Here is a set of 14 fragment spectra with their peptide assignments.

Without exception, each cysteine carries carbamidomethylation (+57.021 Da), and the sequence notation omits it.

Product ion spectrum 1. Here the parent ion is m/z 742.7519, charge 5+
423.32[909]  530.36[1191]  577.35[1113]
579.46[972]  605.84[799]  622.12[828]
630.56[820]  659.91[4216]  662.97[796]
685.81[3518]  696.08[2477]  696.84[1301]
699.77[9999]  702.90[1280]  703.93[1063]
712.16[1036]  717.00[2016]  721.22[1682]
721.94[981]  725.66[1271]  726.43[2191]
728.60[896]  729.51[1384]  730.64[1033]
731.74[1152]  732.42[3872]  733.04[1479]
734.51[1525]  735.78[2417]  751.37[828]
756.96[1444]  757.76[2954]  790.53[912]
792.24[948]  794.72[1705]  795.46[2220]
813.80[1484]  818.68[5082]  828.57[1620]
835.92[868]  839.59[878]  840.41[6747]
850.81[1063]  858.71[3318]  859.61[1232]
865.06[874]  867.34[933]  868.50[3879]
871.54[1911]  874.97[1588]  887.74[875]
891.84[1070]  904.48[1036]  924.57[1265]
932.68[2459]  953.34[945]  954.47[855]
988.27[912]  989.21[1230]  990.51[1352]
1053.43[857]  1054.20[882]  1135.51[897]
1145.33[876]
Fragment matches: y16+++ at 659.91 | y14++ at 868.50 | y15++ at 932.68 | y16++ at 989.21 | b15++ at 867.34 | b17++ at 988.27 | y3+ at 423.32 | y9-H2O+ or y18++ at 1135.51 | b11-H2O++ at 605.84 | b12-H2O++ at 662.97
First choice: ESHSSQLSDKENVYEIQFHAVKPEDMEEYLK
Certainty: 0.90
Theoretical neutral mass: 3708.7254 Da
Precursor error: -0.6 ppm

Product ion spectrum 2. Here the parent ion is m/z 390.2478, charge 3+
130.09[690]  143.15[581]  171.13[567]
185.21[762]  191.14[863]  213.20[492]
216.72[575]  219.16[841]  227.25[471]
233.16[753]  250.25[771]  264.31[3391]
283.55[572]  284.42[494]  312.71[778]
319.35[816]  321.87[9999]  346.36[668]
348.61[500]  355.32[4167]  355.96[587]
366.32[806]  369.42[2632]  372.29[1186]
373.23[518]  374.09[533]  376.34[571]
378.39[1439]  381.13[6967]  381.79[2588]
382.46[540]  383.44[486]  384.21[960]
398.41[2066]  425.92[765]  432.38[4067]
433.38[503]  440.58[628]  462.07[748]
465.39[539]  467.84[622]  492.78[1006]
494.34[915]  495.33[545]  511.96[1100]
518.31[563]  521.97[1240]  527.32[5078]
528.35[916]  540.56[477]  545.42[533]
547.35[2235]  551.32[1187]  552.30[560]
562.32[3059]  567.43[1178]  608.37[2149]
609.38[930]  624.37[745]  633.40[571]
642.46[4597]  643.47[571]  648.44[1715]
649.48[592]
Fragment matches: y6++ at 321.87 | b5+ at 527.32 | y6+ at 642.46 | y4+ at 432.38 | b5++ at 264.31 | b7++ at 369.42 | b4+ at 398.41 | b10++ or y10-H2O++ at 511.96 | b5+ M+1 at 528.35 | y3+ at 319.35 | y6+ M+1 at 643.47 | y5+ at 545.42 | y4+ M+1 at 433.38
First choice: KLGVEPILTAK
Certainty: 0.98
Theoretical neutral mass: 1167.7227 Da
Precursor error: -1.0 ppm

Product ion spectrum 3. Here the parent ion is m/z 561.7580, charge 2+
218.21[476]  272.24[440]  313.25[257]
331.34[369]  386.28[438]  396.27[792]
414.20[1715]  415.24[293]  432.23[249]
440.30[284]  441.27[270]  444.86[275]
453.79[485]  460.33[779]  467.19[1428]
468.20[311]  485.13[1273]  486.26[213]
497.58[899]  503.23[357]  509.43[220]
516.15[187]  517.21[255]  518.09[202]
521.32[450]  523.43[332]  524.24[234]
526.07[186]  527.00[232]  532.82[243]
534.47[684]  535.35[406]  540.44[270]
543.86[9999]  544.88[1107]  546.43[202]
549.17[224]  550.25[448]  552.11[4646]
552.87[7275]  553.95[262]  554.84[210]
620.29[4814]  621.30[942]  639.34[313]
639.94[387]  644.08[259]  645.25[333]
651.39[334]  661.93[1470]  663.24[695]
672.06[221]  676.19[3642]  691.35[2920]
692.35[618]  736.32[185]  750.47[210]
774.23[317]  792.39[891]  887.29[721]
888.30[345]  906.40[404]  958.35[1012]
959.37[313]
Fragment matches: precursor-H2O++ at 552.87 | y5+ at 620.29 | y6+ at 691.35 | b4-H2O+ at 414.20 | b5-H2O+ at 485.13 | b9-H2O+ at 958.35 | y5+ M+1 at 621.30 | y9++ at 497.58 | y7+ at 792.39 | y4+ at 460.33 | b8-H2O+ at 887.29 | b6+ at 663.24 | y6+ M+1 at 692.35 | y2+ at 218.21 | y8+ at 906.40 | y3+ at 331.34 | b5+ at 503.23 | b6-H2O+ at 645.25 | b7-H2O+ at 774.23 | b4+ at 432.23
First choice: ESNTACELAK
Certainty: 0.99
Theoretical neutral mass: 1121.5023 Da
Precursor error: -0.7 ppm

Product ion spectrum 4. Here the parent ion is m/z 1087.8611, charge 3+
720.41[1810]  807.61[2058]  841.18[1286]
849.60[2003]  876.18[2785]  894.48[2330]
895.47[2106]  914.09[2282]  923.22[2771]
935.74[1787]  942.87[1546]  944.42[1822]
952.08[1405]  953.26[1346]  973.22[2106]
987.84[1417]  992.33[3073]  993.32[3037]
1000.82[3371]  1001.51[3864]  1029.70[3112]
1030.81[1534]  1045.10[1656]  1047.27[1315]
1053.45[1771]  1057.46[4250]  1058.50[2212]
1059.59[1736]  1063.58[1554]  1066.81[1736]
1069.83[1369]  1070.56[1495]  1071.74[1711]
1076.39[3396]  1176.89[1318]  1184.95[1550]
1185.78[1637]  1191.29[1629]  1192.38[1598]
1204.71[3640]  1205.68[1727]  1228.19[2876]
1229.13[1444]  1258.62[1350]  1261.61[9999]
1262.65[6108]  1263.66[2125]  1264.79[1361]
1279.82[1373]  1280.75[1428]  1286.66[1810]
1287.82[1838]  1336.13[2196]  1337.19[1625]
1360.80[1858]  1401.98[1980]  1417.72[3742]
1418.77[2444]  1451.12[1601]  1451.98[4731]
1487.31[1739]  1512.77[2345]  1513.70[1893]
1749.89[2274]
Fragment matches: y11+ at 1261.61 | y11+ M+1 at 1262.65 | y9+ at 1057.46 | y13+ at 1417.72 | y10+ at 1204.71 | b19++ at 1000.82 | b20++ at 1029.70 | b23++ at 1228.19 | b17++ or y17-H2O++ at 923.22 | y13+ M+1 at 1418.77 | b14+ at 1512.77 | y8+ at 894.48 | b17-H2O++ at 914.09 | y16+ at 1749.89 | y9+ M+1 at 1058.50 | b25-H2O++ at 1336.13 | b16++ at 849.60 | b26++ at 1401.98 | b14+ M+1 at 1513.70 | y12+ at 1360.80 | b12+ M+1 at 1287.82 | y6+ at 720.41 | b12+ at 1286.66 | y10+ M+1 at 1205.68 | b27++ at 1451.12
First choice: LGEAHSQTEMSDLIGQFGVGFYSSFLVADR
Certainty: 0.90
Theoretical neutral mass: 3260.5448 Da
Precursor error: +5.1 ppm

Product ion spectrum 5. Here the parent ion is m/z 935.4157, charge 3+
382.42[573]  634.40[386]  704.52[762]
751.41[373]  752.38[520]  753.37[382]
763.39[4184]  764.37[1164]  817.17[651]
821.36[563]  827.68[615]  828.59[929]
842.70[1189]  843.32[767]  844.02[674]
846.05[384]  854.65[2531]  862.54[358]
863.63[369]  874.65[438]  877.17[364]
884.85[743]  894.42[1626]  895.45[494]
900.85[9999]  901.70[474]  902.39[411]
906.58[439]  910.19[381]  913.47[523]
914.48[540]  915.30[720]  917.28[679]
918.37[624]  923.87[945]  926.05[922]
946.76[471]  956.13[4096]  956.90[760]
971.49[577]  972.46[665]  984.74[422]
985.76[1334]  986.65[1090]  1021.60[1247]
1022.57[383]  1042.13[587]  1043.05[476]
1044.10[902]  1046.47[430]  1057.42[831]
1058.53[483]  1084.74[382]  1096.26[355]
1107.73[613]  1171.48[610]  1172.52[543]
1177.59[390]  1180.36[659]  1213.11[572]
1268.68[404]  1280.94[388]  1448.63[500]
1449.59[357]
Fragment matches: y7+ at 763.39 | b17++ at 956.13 | y8+ at 894.42 | b18++ at 1021.60 | y7+ M+1 at 764.37 | y9+ or b10+ at 1057.42 | y10+ at 1171.48 | b8+ at 913.47 | b13+ at 1448.63 | b13+ M+1 at 1449.59
First choice: LLPTEDDEGSDYINANYMPGYSSPR
Certainty: 0.90
Theoretical neutral mass: 2803.2283 Da
Precursor error: -1.1 ppm

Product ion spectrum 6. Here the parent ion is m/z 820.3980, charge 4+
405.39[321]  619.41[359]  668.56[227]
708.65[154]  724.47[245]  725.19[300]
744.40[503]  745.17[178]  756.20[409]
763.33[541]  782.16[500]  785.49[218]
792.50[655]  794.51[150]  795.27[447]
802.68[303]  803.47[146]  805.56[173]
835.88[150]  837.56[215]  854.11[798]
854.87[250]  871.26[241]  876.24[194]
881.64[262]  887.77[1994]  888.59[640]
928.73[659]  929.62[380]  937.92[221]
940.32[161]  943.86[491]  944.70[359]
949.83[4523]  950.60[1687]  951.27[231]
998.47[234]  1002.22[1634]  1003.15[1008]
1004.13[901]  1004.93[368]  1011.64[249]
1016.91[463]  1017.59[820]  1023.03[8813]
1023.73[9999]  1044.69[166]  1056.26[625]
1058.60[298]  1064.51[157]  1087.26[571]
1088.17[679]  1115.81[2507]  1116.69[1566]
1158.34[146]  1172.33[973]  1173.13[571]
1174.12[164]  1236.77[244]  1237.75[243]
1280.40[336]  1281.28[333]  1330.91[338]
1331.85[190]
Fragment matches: y25+++ at 1023.03 | y23+++ at 949.83 | y18++ at 1115.81 | y22+++ at 887.77 | y15++ at 1002.22 | y19++ at 1172.33 | y14++ at 928.73 | y17++ at 1087.26 | b5+ at 619.41 | y22++ at 1330.91 | y21++ at 1280.40 | y16++ at 1058.60 | y20++ at 1236.77
First choice: LVGYWTSEIGGIFDMVHIWEYDNLQHR
Certainty: 0.99
Theoretical neutral mass: 3277.5655 Da
Precursor error: -0.8 ppm

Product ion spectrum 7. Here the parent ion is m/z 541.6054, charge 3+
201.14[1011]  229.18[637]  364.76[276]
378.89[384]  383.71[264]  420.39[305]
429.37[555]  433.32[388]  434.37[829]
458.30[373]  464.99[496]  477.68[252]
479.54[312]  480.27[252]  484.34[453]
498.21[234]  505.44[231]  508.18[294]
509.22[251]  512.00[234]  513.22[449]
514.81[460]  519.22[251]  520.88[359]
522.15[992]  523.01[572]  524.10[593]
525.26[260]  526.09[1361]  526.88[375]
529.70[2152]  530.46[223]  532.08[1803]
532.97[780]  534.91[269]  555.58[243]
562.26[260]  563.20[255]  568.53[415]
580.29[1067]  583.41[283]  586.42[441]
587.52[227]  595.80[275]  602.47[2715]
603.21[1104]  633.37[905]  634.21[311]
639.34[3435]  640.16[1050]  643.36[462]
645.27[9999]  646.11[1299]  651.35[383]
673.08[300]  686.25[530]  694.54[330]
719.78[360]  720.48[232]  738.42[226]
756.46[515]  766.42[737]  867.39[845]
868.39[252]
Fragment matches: y5+ at 580.29 | b11++ at 522.15 | y6-H2O+ at 633.37 | y8+ at 867.39 | y8++ at 434.37 | y7+ at 766.42 | b8+ at 756.46 | b7+ at 643.36 | b6+ at 586.42 | y4+ at 433.32 | y6+ at 651.35 | b5+ at 458.30 | y6-H2O+ M+1 at 634.21 | y11++ at 583.41 | y5-H2O+ at 562.26 | y8+ M+1 at 868.39 | y10++ at 519.22 | b6+ M+1 at 587.52
First choice: LATTAQGITDAFNDGK
Certainty: 0.90
Theoretical neutral mass: 1621.7948 Da
Precursor error: -0.2 ppm

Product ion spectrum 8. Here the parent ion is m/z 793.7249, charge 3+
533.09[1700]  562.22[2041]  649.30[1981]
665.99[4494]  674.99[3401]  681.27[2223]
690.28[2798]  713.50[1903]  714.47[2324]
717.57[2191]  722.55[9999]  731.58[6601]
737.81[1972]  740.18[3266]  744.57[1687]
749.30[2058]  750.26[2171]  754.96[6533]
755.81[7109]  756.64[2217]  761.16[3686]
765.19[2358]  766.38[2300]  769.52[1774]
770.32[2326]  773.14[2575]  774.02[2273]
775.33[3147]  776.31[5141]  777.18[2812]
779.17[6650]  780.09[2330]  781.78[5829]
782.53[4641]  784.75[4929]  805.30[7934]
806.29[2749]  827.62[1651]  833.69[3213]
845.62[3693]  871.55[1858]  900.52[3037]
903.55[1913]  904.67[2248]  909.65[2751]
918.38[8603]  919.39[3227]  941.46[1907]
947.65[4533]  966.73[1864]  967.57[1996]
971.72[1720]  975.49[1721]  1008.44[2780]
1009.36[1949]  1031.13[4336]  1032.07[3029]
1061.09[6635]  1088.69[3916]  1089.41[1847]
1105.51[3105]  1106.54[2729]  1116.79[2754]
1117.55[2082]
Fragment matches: y18+++ or b12-H2O++ at 722.55 | y8+ at 918.38 | y7+ at 805.30 | b12++ at 731.58 | b17++ at 1031.13 | b18++ at 1088.69 | b14++ at 845.62 | y13++ at 761.16 | b11++ at 674.99 | y8+ M+1 at 919.39 | y6+ at 690.28 | b15++ at 909.65 | y7+ M+1 at 806.29 | y5+ at 562.22
First choice: LTEEQEKELFTLLDQDQDGK
Certainty: 0.90
Theoretical neutral mass: 2378.1489 Da
Precursor error: +1.7 ppm

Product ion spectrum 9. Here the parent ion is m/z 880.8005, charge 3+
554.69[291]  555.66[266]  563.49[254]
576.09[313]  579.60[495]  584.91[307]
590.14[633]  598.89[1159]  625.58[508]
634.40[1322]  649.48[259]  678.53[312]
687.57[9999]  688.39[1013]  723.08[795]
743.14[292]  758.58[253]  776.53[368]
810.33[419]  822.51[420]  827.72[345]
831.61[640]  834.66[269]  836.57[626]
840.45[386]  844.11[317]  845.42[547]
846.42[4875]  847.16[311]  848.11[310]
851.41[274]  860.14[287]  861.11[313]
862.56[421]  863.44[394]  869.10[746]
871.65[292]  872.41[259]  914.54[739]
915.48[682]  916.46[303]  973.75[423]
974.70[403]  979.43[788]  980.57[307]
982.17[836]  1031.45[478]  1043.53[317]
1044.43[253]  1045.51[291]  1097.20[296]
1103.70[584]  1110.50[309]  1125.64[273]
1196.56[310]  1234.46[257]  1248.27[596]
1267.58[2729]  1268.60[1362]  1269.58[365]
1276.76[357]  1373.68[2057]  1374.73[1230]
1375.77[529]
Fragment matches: y13++ at 687.57 | b12+ at 1267.58 | y13+ at 1373.68 | b12+ M+1 at 1268.60 | b12++ at 634.40 | y13+ M+1 at 1374.73 | b11++ at 598.89 | y9+ at 979.43 | y12+ at 1276.76 | b11+ at 1196.56 | y9+ M+1 at 980.57 | y5+ at 649.48
First choice: NNENKSPLEVAAPPSLGSSVEFLIK
Certainty: 0.90
Theoretical neutral mass: 2639.3806 Da
Precursor error: -0.4 ppm

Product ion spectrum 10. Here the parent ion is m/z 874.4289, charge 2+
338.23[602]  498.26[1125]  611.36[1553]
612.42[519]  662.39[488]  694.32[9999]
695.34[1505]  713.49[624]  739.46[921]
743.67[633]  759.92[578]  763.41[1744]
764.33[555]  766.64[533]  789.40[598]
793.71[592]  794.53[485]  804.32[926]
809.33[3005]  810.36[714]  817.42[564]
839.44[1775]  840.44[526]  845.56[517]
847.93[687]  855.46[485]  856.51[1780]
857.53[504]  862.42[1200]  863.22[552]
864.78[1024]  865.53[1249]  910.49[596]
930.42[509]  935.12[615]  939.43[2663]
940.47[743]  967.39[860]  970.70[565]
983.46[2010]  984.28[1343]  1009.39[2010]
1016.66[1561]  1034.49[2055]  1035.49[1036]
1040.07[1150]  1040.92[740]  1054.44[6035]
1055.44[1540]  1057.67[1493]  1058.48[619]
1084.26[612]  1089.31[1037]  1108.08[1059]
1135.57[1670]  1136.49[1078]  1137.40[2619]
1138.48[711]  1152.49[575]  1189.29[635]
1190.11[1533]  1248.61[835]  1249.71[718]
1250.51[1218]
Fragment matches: y6+ at 694.32 | b10+ at 1054.44 | y7+ at 809.33 | b9+ at 939.43 | y10+ at 1137.40 | y9+ at 1009.39 | b6+ at 611.36 | b10+ M+1 at 1055.44 | y6+ M+1 at 695.34 | precursor-H2O++ at 865.53 | y11+ at 1250.51 | y8-H2O+ at 862.42 | b5+ at 498.26 | b7+ at 739.46 | b9+ M+1 at 940.47 | y7+ M+1 at 810.36 | y10+ M+1 at 1138.48 | y2+ at 338.23 | b6+ M+1 at 612.42
First choice: ALEALIQEADPGSDYR
Certainty: 0.90
Theoretical neutral mass: 1746.8424 Da
Precursor error: +0.5 ppm

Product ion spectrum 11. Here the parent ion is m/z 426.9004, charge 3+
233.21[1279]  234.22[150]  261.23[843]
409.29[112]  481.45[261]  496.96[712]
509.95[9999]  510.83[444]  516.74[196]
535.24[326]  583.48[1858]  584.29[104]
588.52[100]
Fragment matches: y9++ at 509.95 | y10++ at 583.48 | a2+ at 233.21 | b2+ at 261.23 | y8++ at 481.45
First choice: LFGGMLEDIKR
Certainty: 0.90
Theoretical neutral mass: 1277.6802 Da
Precursor error: -0.6 ppm

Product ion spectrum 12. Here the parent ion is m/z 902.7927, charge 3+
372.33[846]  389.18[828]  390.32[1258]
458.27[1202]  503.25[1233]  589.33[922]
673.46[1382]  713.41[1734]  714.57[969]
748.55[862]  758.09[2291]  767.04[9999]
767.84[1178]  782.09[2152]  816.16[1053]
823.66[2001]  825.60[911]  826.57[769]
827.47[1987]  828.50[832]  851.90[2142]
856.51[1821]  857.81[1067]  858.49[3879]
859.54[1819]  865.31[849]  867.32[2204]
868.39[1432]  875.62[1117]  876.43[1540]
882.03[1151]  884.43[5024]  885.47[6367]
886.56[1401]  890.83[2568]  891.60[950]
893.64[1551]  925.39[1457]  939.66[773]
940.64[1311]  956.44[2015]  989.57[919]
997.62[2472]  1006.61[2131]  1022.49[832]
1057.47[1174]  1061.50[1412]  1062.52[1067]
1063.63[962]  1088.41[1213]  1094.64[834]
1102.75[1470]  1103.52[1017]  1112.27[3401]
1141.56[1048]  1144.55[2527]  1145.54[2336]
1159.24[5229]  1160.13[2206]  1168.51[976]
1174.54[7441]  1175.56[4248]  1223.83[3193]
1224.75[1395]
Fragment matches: y13++ at 767.04 | b11+ at 1174.54 | b21++ at 1159.24 | b11+ M+1 at 1175.56 | y19++ at 1112.27 | b22++ at 1223.83 | y10+ at 1144.55 | b18++ at 997.62 | b14++ at 782.09 | y8+ at 956.44 | y14++ at 823.66 | y7+ at 827.47 | y6+ at 713.41 | b16++ at 876.43 | b20++ at 1102.75 | b10+ at 1061.50 | b17++ at 940.64 | y4+ at 503.25 | y9+ at 1057.47 | b10+ M+1 at 1062.52 | y6+ M+1 at 714.57 | b15++ at 825.60 | y7+ M+1 at 828.50
First choice: GVDLVPHEDVLPYQSTENPIIENK
Certainty: 0.99
Theoretical neutral mass: 2705.3548 Da
Precursor error: +0.5 ppm

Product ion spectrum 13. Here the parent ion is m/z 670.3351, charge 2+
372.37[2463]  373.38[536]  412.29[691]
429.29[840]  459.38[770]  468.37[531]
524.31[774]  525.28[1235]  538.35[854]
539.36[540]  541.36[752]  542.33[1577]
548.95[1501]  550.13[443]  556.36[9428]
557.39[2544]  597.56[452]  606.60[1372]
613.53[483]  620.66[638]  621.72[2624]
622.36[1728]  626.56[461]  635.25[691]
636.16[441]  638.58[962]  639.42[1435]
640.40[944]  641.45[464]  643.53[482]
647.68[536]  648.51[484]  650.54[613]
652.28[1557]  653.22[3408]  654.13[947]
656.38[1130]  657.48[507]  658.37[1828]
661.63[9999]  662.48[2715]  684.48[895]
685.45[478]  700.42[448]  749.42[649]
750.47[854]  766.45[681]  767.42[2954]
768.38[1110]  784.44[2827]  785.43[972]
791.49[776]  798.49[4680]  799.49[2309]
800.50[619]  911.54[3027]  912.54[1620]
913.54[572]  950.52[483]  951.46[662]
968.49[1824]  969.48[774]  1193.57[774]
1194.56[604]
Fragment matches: precursor-H2O++ at 661.63 | y5+ at 556.36 | y7+ at 798.49 | y8+ at 911.54 | b8-NH3+ at 767.42 | b8+ at 784.44 | y5+ M+1 at 557.39 | y3+ at 372.37 | y7+ M+1 at 799.49 | b10+ at 968.49 | y8+ M+1 at 912.54 | b6+ at 542.33 | y10++ at 548.95 | b7-NH3+ at 639.42 | y11++ at 606.60 | b6-NH3+ at 525.28 | b7+ at 656.38 | b8-NH3+ M+1 at 768.38 | b8+ M+1 at 785.43 | y6+ at 684.48 | y5-H2O+ at 538.35 | b5+ at 429.29 | b6-H2O+ at 524.31 | b10+ M+1 at 969.48 | b12+ at 1193.57 | y4+ at 459.38 | b5-NH3+ at 412.29 | b8-H2O+ at 766.45 | b10-NH3+ at 951.46 | y3+ M+1 at 373.38 | b7+ M+1 at 657.48 | b10-H2O+ at 950.52 | y6+ M+1 at 685.45
First choice: AGDGQLNQPSPQK
Certainty: 0.99
Theoretical neutral mass: 1338.6528 Da
Precursor error: +2.1 ppm

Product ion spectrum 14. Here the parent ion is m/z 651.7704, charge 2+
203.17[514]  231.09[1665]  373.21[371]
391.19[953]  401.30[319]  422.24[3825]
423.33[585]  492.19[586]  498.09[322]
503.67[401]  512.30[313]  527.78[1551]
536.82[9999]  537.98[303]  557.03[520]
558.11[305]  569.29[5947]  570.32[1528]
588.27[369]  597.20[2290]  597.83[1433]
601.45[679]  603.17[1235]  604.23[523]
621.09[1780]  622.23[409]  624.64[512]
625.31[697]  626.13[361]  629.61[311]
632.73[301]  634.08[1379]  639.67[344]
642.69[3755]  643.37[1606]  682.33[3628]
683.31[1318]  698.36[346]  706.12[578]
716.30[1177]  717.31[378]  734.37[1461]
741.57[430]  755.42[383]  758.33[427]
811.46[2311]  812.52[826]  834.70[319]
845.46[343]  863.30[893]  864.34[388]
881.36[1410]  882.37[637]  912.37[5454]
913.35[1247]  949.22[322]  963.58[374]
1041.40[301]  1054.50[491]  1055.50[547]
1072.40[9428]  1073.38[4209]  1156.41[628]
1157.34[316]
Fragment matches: y8++ at 536.82 | y8+ at 1072.40 | y4+ at 569.29 | y7+ at 912.37 | y8+ M+1 at 1073.38 | y3+ at 422.24 | precursor-H2O++ at 642.69 | y5+ at 682.33 | y6+ at 811.46 | b5+ at 621.09 | b2+ at 231.09 | y8-H2O++ at 527.78 | y4+ M+1 at 570.32 | b6+ at 734.37 | b7+ at 881.36 | y5+ M+1 at 683.31 | y7+ M+1 at 913.35 | b5-H2O+ at 603.17 | b6-H2O+ at 716.30 | b3+ at 391.19 | b7-H2O+ at 863.30 | y6+ M+1 at 812.52 | y9++ at 601.45 | b7+ M+1 at 882.37 | b9+ at 1156.41 | b4+ at 492.19 | y3+ M+1 at 423.33 | y8-NH3+ at 1055.50 | b5-H2O+ M+1 at 604.23 | a2+ at 203.17 | y8-H2O+ at 1054.50 | b5+ M+1 at 622.23 | b7-H2O+ M+1 at 864.34 | b6-H2O+ M+1 at 717.31 | b3-H2O+ at 373.21 | b9+ M+1 at 1157.34 | b8+ at 1041.40
First choice: TECTELFCDK
Certainty: 0.99
Theoretical neutral mass: 1301.5268 Da
Precursor error: -0.4 ppm

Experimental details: The material is from Magallana gigas. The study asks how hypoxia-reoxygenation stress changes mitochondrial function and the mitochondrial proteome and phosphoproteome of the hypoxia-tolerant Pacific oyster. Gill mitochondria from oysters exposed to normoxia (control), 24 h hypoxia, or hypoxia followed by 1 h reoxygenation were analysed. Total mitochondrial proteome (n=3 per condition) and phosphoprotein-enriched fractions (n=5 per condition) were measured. Gill mitochondria isolated; total proteins separated by 1D PAGE and in-gel trypsin digested (LTQ Orbitrap Classic), or phosphoproteins enriched with Pro-Q Diamond, short 1D PAGE cleanup, in-gel digestion, StageTips; C18 nanoLC, data-dependent CID MS/MS on LTQ Orbitrap Velos. Proteins were cut into peptides with trypsin. Expect fragment mass errors of up to 0.5 m/z.